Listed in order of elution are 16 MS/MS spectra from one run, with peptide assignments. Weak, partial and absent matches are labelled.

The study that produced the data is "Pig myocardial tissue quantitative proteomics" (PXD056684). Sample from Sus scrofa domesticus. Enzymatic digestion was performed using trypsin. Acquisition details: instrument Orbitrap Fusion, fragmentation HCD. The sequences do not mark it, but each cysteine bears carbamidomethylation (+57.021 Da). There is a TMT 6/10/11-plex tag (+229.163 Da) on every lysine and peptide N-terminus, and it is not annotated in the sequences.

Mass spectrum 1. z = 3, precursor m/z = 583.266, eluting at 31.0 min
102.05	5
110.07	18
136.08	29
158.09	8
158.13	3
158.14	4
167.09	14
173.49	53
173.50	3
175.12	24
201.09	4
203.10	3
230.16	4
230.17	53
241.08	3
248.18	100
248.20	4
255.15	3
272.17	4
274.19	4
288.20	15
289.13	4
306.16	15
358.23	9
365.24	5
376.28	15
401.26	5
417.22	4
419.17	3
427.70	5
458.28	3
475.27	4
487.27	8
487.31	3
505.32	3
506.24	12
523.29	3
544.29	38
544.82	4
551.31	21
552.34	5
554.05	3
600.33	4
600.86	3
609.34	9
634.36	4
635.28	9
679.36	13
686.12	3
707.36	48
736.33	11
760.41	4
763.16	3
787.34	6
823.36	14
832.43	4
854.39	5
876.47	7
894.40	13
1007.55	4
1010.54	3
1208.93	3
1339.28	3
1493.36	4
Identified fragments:
whole tag 230.17
b4 707.36
b3 544.29
imm Y 136.08
y1 175.12
y2 306.16
y7 823.36
y8 894.40
a4 679.36
y4 506.24
y6 736.33
b1 358.23
y5 635.28
b2 487.27
y1-NH3 158.09
imm E 102.05
b5 854.39
y2-NH3 289.13
Suggested sequence: QEGYM[Oxidation]ASTEAEMR [99%]

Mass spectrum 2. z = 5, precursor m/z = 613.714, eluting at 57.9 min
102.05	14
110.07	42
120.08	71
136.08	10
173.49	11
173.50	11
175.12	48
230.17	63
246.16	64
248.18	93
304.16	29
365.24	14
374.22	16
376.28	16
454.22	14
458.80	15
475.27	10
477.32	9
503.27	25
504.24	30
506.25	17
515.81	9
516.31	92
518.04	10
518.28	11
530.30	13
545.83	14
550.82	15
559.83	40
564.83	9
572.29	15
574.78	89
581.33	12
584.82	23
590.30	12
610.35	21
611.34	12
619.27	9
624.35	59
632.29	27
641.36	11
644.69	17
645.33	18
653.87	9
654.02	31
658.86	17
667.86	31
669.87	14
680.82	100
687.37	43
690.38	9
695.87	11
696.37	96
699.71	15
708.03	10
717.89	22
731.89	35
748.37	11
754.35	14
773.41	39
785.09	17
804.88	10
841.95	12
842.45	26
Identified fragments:
y7²⁺ 516.31
y2 246.16
whole tag 230.17
y1 175.12
b3 503.27
b2 374.22
b4-H2O 572.29
imm E 102.05
b4 590.30
b6 748.37
imm Y 136.08
a3 475.27
y8²⁺ 564.83
Suggested sequence: GSESTGPVTCRDEYAPPKAELDAR [90%]

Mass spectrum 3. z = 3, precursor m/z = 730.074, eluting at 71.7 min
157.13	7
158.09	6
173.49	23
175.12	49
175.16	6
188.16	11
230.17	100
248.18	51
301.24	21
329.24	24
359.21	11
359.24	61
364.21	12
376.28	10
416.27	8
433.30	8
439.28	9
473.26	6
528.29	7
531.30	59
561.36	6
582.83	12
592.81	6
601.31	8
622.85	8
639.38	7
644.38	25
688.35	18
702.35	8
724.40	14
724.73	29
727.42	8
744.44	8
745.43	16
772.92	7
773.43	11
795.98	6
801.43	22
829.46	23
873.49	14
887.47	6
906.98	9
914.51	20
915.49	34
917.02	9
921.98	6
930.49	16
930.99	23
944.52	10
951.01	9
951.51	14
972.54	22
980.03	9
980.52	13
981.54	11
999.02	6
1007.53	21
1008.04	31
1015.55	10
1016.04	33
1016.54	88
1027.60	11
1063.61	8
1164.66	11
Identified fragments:
whole tag 230.17
y3 359.24
b3 531.30
y1 175.12
b13²⁺ 915.49
precursor-NH3³⁺ isotope 724.73
b4 644.38
b1 329.24
y15²⁺ isotope 930.99
y13²⁺ 829.46
a1 301.24
b5 745.43
y15²⁺ 930.49
b14²⁺ isotope 951.51
b6 873.49
precursor-NH3³⁺ 724.40
b7 944.52
b14²⁺ 951.01
b13-NH3²⁺ 906.98
b5-H2O 727.42
b2 416.27
y6 702.35
y9²⁺ 622.85
y12²⁺ 772.92
y15-NH3²⁺ 921.98
y1-NH3 158.09
Suggested sequence: VSDLTQAANKNNDALR [99%]

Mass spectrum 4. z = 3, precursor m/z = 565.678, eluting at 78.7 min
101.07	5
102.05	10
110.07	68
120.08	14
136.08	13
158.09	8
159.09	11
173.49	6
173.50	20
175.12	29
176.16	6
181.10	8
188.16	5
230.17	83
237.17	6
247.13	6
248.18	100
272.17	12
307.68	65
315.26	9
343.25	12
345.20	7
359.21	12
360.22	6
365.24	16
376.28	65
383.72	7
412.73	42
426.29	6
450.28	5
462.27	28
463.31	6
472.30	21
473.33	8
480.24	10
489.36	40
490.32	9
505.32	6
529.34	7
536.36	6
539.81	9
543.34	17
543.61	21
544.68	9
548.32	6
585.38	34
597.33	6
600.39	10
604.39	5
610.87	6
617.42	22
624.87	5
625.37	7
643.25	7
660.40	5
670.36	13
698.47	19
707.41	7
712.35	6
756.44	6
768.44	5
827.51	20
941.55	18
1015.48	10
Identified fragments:
whole tag 230.17
imm H 110.07
y1 376.28
y2 489.36
b3 585.38
y3 617.42
b2 472.30
b5 827.51
b4 698.47
b6 941.55
b1 359.21
y3-NH3 600.39
imm E 102.05
b7²⁺ 539.81
imm Q 101.07
y9-NH3²⁺ 660.40
Suggested sequence: ELLIENHQLK [99%]

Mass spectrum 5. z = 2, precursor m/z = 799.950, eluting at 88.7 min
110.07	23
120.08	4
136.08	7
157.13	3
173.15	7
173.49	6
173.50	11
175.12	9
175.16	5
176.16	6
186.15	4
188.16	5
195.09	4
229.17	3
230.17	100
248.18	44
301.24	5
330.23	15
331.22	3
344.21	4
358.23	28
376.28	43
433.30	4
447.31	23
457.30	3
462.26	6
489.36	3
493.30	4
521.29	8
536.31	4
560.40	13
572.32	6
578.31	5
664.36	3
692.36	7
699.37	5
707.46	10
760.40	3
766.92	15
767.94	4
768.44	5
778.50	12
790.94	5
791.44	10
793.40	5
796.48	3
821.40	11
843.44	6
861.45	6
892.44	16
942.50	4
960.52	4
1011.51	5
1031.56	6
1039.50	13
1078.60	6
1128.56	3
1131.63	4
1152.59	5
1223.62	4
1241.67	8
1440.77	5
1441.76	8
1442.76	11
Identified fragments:
whole tag 230.17
y1 376.28
b1 358.23
y2 447.31
b6 892.44
a1 330.23
b7 1039.50
y3 560.40
y5 778.50
b5 821.40
precursor-NH3²⁺ 791.44
y4 707.46
y9 1241.67
b2 521.29
imm Y 136.08
b4 692.36
y8 1078.60
b3 578.31
b8 1152.59
a5 793.40
precursor-H2O²⁺ 790.94
a7 1011.51
imm F 120.08
b9 1223.62
a2 493.30
a4 664.36
Suggested sequence: QYGNEAFLAK [99%]
Probably mixed in: NLDSTTVAVHGEEIYCK (3+), giving b2 457.30, y2 536.31, b3 572.32, y3 699.37, b5 760.40, b6 861.45, b7 960.52, b8 1031.56

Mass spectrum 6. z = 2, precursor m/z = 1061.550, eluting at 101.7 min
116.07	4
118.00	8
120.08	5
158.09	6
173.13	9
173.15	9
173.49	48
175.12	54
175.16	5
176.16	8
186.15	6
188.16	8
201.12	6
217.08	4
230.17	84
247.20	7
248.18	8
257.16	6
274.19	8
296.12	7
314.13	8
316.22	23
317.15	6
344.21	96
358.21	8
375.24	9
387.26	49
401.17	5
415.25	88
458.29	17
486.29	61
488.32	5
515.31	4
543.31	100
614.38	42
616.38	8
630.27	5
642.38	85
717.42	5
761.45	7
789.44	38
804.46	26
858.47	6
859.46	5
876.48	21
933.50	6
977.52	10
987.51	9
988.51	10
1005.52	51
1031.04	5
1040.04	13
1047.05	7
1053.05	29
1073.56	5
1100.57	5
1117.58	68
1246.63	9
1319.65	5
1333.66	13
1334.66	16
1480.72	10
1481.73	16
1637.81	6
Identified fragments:
b4 543.31
b1 344.21
b2 415.25
b5 642.38
whole tag 230.17
y11 1117.58
b3 486.29
y1 175.12
b8 1005.52
a2 387.26
a5 614.38
b6 789.44
precursor-NH3²⁺ 1053.05
y8 804.46
a1 316.22
b7 876.48
a3 458.29
y14 isotope 1481.73
y13 isotope 1334.66
y13 1333.66
a8 977.52
b8-H2O isotope 988.51
y14 1480.72
int TV-CO 173.13
b8-H2O 987.51
y12 1246.63
y3 375.24
y3-NH3 358.21
y6 616.38
y2 274.19
int SEP 314.13
a6 761.45
int SEP-H2O 296.12
y2-NH3 257.16
y1-NH3 158.09
int STGA 317.15
y9 933.50
int TV 201.12
b7-H2O 858.47
int SEPS 401.17
b7-NH3 859.46
y4 488.32
imm F 120.08
y7 717.42
int SE 217.08
a4 515.31
Suggested sequence: NAAGVFSEPSESTGAITVR [99%]

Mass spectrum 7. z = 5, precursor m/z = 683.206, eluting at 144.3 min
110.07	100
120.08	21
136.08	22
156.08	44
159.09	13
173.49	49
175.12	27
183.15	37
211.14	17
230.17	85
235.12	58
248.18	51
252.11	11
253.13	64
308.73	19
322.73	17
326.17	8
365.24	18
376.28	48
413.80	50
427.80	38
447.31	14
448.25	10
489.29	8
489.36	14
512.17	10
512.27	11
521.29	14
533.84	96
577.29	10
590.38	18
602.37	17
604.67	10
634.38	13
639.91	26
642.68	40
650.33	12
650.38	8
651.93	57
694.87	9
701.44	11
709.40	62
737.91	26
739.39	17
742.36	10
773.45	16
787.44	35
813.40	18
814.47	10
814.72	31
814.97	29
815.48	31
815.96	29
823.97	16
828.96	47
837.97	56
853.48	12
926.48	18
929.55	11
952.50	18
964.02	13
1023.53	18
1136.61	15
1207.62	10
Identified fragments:
b6²⁺ 533.84
whole tag 230.17
b4²⁺ 427.80
y1 175.12
b8²⁺ 639.91
b7²⁺ 590.38
y11²⁺ 739.39
b2²⁺ 322.73
imm W 159.09
y18³⁺ 853.48
y4 448.25
y5 577.29
Suggested sequence: GKPIPDIVWLKDGKELEETTAR [90%]

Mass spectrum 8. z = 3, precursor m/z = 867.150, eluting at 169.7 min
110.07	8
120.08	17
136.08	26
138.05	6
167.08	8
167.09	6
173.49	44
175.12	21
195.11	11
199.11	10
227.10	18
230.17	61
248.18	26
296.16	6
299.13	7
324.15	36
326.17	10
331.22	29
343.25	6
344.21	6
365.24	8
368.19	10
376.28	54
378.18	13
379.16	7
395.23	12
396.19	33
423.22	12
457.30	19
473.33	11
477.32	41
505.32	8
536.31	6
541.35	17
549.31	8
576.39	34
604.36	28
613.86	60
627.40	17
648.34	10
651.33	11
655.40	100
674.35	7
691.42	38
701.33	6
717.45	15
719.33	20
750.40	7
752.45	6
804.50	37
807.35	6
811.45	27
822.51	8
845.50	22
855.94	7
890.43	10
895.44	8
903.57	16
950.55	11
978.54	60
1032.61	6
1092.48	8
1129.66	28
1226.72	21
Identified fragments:
b4 655.40
whole tag 230.17
b7 978.54
y9²⁺ 613.86
y1 376.28
y2 477.32
y4 691.42
y5 804.50
int PPE 324.15
y3 576.39
int PPSN 396.19
b1 331.22
y8 1129.66
y13²⁺ 811.45
y9 1226.72
int PE 227.10
b3 541.35
a4 627.40
y6 903.57
int PPEV 423.22
int PPEVLD 651.33
int PP 195.11
a7 950.55
int PEV 326.17
int PLNPPE 648.34
int PE-CO 199.11
int PSN 299.13
int PPEVL 536.31
y7 1032.61
b5 752.45
Suggested sequence: TPLNPPEPPSNPPEVLDVTK [99%]

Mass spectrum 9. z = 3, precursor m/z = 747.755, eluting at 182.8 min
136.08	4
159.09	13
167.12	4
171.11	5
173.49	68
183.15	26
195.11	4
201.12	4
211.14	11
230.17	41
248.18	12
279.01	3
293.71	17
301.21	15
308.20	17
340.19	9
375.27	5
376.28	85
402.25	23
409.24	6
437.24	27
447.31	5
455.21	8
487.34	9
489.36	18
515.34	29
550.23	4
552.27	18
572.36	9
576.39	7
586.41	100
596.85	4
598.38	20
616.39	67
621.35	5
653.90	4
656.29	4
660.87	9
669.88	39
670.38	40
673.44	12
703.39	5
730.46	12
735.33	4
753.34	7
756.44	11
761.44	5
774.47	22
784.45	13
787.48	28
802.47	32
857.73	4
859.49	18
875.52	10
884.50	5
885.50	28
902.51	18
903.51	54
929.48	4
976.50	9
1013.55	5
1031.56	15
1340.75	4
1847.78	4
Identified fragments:
y3 586.41
y1 376.28
b4 616.39
b6 903.51
whole tag 230.17
y11²⁺ isotope 670.38
y11²⁺ 669.88
b5 802.47
b3 515.34
b6-H2O 885.50
y6 787.48
int PPLE 437.24
int PL-CO 183.15
b2 402.25
a5 774.47
b4-H2O 598.38
y7 902.51
int PPLED 552.27
y2 489.36
y3²⁺ 293.71
int PPL 308.20
b1 301.21
y8 1031.56
b5-H2O 784.45
imm W 159.09
y5 730.46
y4 673.44
int PL 211.14
a6 875.52
y11-H2O²⁺ 660.87
a3 487.34
int PLE 340.19
int PLED 455.21
int TPPL 409.24
y7-H2O 884.50
y10²⁺ 621.35
int PP-CO 167.12
int PP 195.11
Suggested sequence: ATLTWTPPLEDGGSPIK [99%]

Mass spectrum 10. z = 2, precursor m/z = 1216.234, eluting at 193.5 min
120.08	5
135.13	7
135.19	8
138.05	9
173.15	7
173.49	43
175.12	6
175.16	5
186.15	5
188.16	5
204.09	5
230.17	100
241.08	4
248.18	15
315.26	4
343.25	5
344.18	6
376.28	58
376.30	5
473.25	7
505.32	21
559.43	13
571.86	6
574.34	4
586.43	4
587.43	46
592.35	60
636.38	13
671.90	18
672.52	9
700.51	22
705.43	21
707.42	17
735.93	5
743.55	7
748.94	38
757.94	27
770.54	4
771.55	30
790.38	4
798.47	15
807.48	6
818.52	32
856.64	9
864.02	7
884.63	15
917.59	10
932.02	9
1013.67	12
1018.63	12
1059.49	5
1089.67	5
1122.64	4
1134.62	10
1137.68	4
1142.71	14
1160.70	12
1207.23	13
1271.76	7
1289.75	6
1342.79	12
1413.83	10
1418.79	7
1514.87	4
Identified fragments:
whole tag 230.17
y3 592.35
y1 376.28
b1 587.43
b10-H2O²⁺ 748.94
y5 818.52
b3 771.55
b10²⁺ 757.94
b2 700.51
y2 505.32
y4 705.43
b8²⁺ 671.90
b9²⁺ 707.42
b4 884.63
b11-H2O²⁺ 798.47
b6 1142.71
precursor-H2O²⁺ 1207.23
a1 559.43
y9 1160.70
b5 1013.67
y7 1018.63
b8 1342.79
y6 917.59
b9 1413.83
a4 856.64
a2 672.52
b7 1271.76
b12²⁺ 864.02
y11 1418.79
a3 743.55
b11²⁺ 807.48
y10 1289.75
y8 1089.67
b10 1514.87
y3-H2O 574.34
Suggested sequence: KLALEEEAATVLISEK [99%]

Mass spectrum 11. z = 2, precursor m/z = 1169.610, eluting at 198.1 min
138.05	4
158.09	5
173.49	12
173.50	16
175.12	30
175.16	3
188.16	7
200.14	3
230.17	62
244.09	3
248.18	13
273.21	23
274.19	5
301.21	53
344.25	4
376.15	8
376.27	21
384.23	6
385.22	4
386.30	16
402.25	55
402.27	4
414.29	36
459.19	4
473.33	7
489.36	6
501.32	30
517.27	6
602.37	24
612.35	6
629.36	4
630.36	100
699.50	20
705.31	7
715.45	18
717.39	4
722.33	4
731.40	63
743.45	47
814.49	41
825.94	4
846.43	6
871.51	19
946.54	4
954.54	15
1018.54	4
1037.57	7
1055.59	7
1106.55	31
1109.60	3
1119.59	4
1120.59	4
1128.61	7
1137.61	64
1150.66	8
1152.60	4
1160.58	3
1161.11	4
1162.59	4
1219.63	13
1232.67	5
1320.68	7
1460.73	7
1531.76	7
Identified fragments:
b4 630.36
precursor-CH4SO²⁺ 1137.61
y6 731.40
whole tag 230.17
y3 402.25
b1 301.21
b5 743.45
b6 814.49
b2 414.29
y9 1106.55
b3 501.32
y1 175.12
a4 602.37
a1 273.21
b7 871.51
a5 715.45
a2 386.30
b8-CH4SO 954.54
y10 1219.63
int PYD 376.15
a3 473.33
y13-CH4SO 1460.73
int PYDTLD 705.31
y11 1320.68
y14-CH4SO 1531.76
b9-CH4SO 1055.59
b4-H2O 612.35
y3-H2O 384.23
y7 846.43
y4 517.27
y2 274.19
y1-NH3 158.09
b10 1232.67
b9 isotope 1120.59
b9 1119.59
precursor-NH3²⁺ 1161.11
b8 1018.54
y3-NH3 385.22
int DQ 244.09
Suggested sequence: ALSEIAGM[Oxidation]TLPYDTLDQVR [50%]; or ALSEIAGM[Oxidation]TLPYDLTDQVR [50%]
Two adjacent residues could be the other way round.

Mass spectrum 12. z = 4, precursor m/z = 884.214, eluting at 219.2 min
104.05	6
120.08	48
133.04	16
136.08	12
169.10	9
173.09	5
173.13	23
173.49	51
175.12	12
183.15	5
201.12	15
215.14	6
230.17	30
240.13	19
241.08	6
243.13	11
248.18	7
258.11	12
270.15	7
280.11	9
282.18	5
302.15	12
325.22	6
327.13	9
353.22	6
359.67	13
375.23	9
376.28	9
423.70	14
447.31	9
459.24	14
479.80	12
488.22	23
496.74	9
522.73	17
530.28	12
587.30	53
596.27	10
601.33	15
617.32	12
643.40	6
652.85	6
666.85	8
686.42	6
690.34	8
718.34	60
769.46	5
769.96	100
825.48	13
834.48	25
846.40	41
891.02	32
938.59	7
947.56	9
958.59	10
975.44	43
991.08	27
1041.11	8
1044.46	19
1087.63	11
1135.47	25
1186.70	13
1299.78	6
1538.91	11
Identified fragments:
y12²⁺ 769.96
b5 718.34
b4 587.30
imm F 120.08
b7 975.44
b6 846.40
y14²⁺ 891.02
whole tag 230.17
y16²⁺ 991.08
b8 1135.47
y13²⁺ 834.48
int TV-CO 173.13
int PAA 240.13
imm C(cam) 133.04
y5 601.33
int TV 201.12
b2 459.24
y8 1186.70
y13-H2O²⁺ 825.48
b3 530.28
int QE 258.11
y6²⁺ 479.80
y1 175.12
y12 1538.91
y7 1087.63
int LE 243.13
y6 958.59
y15²⁺ 947.56
y3 375.23
int PA 169.10
a5 690.34
int PAAI 353.22
int LE-CO 215.14
y9 1299.78
imm M 104.05
int AT 173.09
Suggested sequence: NDAGMQECFATVSILEPAAIVEKPESIR [99%]

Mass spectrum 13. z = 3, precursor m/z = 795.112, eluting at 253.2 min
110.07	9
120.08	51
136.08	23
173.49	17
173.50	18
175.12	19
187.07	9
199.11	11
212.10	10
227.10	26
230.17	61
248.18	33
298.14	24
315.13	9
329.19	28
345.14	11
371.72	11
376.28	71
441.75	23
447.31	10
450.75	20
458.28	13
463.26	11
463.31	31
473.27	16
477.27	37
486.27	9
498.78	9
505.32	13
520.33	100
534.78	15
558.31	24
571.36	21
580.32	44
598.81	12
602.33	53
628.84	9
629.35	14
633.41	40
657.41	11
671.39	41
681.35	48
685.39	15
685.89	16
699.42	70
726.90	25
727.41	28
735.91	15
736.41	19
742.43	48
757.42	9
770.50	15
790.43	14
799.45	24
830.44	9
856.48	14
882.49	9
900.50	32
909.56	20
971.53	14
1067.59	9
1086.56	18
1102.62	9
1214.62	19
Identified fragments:
y3 520.33
y1 376.28
whole tag 230.17
imm F 120.08
b5 742.43
b4 671.39
y4 633.41
b7 900.50
y2 463.31
b6 799.45
b3 558.31
imm Y 136.08
y6 909.56
b10 1214.62
b9 1086.56
b8 971.53
int GTAD 345.14
int ADQ 315.13
b7-H2O 882.49
Suggested sequence: QAELAGTADQFILYLGSK [99%]

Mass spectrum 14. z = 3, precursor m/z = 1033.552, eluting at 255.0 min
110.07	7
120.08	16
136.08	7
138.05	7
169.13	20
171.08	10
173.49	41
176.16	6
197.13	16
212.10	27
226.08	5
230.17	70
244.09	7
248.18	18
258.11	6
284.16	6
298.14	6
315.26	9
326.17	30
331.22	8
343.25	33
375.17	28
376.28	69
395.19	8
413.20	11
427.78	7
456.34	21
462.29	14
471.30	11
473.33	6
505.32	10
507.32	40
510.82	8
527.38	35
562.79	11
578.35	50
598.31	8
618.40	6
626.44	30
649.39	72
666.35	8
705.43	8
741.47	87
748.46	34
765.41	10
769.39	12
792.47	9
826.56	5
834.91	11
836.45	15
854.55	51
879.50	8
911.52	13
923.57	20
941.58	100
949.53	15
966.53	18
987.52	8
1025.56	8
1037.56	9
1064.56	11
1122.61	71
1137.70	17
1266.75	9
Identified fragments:
b7 941.58
b5 741.47
y4 649.39
y8 1122.61
whole tag 230.17
y1 376.28
b6 854.55
y3 578.35
y2 507.32
b3 527.38
y5 748.46
b1 343.25
b4 626.44
int PVE 326.17
int PNY 375.17
int PN 212.10
b2 456.34
b7-H2O 923.57
int PV-CO 169.13
b9 1137.70
imm F 120.08
int PV 197.13
y6 911.52
int DISP 413.20
b10 1266.75
a1 315.26
y7 1025.56
imm Y 136.08
int SPV 284.16
a6 826.56
Suggested sequence: LIAVDISPVESTSSSNFPNYVAAMK [99%]

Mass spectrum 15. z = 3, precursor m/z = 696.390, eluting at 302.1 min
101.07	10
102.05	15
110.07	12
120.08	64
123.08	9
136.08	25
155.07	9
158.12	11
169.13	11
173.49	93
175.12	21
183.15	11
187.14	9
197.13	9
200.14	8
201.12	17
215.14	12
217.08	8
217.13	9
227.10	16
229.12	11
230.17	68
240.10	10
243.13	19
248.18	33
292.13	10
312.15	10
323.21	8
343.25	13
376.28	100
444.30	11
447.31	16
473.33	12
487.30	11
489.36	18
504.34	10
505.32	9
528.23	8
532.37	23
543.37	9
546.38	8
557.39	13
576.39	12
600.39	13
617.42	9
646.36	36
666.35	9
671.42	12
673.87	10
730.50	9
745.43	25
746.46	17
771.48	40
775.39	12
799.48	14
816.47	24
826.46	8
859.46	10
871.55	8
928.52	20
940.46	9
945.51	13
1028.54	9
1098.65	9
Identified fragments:
whole tag 230.17
b4 646.36
b5 745.43
b6 816.47
y1 175.12
y8 928.52
imm E 102.05
y7 799.48
b1 343.25
y5 600.39
b7 945.51
y6 671.42
y4 487.30
imm Q 101.07
b8-H2O 1028.54
Suggested sequence: LSTDVAETLEQALQLAR [99%]

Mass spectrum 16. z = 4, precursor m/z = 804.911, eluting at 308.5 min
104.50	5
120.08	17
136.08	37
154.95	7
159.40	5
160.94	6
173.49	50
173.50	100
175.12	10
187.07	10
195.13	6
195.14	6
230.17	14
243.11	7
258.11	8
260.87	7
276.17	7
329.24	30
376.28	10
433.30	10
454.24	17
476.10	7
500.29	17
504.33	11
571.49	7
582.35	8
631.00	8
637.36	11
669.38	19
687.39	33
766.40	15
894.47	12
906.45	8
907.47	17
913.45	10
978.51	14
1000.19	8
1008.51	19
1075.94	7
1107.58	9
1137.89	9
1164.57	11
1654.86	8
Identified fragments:
imm Y 136.08
b5 687.39
b1 329.24
y8 1008.51
b5-H2O 669.38
imm F 120.08
b7 907.47
y6 766.40
whole tag 230.17
b8 978.51
y7 894.47
b10 1164.57
y5 637.36
int GE 187.07
y1 175.12
y9 1107.58
int QE 258.11
b4-H2O 582.35
int NQ 243.11
y2 276.17
Suggested sequence: VPSSSYGAGELLDFSLADAVNQEFLTTR [90%]